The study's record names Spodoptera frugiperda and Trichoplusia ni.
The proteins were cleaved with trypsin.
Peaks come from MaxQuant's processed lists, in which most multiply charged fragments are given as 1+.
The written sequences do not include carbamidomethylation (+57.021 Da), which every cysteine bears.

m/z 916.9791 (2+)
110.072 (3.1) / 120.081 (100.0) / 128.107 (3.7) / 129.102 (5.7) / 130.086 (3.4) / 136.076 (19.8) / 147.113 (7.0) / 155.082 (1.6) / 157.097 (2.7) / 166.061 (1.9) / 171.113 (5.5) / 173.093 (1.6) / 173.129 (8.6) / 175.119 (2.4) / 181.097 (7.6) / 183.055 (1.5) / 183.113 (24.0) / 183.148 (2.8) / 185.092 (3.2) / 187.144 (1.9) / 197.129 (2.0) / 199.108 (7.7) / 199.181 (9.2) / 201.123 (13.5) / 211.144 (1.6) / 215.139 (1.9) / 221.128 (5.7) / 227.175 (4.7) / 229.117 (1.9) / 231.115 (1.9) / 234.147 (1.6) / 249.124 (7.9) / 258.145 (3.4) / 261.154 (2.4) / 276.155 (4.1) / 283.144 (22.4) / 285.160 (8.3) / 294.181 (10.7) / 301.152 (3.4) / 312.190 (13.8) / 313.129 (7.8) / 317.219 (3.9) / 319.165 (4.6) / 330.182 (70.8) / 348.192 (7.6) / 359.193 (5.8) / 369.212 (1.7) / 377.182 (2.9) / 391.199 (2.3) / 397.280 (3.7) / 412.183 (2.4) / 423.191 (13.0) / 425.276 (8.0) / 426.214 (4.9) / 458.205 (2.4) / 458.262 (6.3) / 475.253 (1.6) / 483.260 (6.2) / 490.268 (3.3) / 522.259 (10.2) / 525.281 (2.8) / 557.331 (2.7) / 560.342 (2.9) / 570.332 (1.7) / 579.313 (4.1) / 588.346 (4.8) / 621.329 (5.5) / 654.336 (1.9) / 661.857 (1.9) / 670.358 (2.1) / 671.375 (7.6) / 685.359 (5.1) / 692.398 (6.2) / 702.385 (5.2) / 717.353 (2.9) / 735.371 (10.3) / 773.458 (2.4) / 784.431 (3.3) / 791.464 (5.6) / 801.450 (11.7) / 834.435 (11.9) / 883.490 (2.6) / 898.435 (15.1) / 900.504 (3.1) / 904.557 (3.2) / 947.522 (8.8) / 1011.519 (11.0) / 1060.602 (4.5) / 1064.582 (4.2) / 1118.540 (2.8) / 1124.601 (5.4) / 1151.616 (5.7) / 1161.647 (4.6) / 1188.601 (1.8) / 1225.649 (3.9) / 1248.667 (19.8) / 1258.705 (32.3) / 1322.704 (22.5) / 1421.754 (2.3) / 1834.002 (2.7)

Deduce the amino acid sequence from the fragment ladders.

From precursor m/z 916.9791 and charge 2+, the neutral mass comes to 1831.944 Da.

y series, C-terminal end first, starting from the mass of water plus a proton (19.018):
y1 147.113: +128.095 = K
y2 276.155: +129.042 = E
y3 423.191: +147.036 = M(+15.99)
y4 522.259: +99.068 = V
y5 621.329: +99.070 = V
y6 735.371: +114.042 = N
y7 898.435: +163.064 = Y
y8 1011.519: +113.084 = L/I
y9 1124.601: +113.082 = L/I
y10 1225.649: +101.048 = T
y11 1322.704: +97.055 = P
Subtract the last y ion from the whole peptide (MH+): 510.25 = a gap, not read here

From the N-terminus, the b series, with one proton (1.007) as its origin:
b2 201.123: +200.116 = a mass that would fit L/I + S, or T + V
b3 348.192: +147.069 = F

Between the cleavages of b 348.192 and y 1322.704, by the precursor mass: 163.06 = Y

Together the steps give {200.116}FYPTLLYNVVM(+15.99)EK, with each open stretch written as its mass. L stands for leucine or isoleucine, which have the same mass.

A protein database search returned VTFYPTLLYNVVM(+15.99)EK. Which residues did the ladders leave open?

Gap 200.116 -> VT (200.116)
Whole peptide: calculated 1831.943 Da, measured 1831.944.

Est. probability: 0.99
Fragment assignments: imm. F = 120.081; y1-H2O = 129.102; y1-NH3 = 130.086; imm. Y = 136.076; y1 = 147.113; internal PT-CO = 171.113; a2 = 173.129; internal PT-H2O = 181.097; b2-H2O = 183.113; internal TL-CO = 187.144; internal TL-H2O = 197.129; internal PT = 199.108; internal LL-CO = 199.181; b2 = 201.123; internal TL = 215.139; internal TF-CO = 221.128; internal LL = 227.175; internal TF-H2O = 231.115; internal TF = 249.124; y2-H2O = 258.145; y2 = 276.155; internal PTL-H2O = 294.181; internal PTL = 312.190; b3-H2O = 330.182; b3 = 348.192; y3-CH4SO = 359.193; internal YNV = 377.182; internal LYN = 391.199; y3 = 423.191; internal PTLL = 425.276; y4-CH4SO = 458.262; internal YPTL = 475.253; internal LYNV = 490.268; y4 = 522.259; y5-CH4SO = 557.331; y5 = 621.329; y11^2 = 661.857; y6-CH4SO = 671.375; internal PTLLYN = 702.385; y6 = 735.371; y7-CH4SO = 834.435; y7 = 898.435; y8-CH4SO = 947.522; y8 = 1011.519; y9-CH4SO = 1060.602; y9 = 1124.601; y10-CH4SO = 1161.647; y10 = 1225.649; y11-CH4SO = 1258.705; y11 = 1322.704